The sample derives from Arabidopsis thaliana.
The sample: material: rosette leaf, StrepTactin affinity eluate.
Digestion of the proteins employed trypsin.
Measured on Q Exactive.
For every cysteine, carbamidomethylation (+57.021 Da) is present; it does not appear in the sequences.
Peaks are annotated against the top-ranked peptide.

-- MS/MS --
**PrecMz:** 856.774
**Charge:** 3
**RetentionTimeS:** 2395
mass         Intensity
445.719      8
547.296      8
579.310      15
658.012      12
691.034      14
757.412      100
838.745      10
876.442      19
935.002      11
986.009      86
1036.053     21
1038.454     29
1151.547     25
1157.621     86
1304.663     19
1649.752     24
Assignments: 876.442 y(8); 1157.621 y(11); 579.310 y(11)²⁺; 1304.663 y(12); 1038.454 b(9); 1151.547 b(10); 757.412 y(14)-NH3²⁺
Peptide matches:
  LYQM[Oxidation]QETGALLFPAINVNDSVTK [tentative]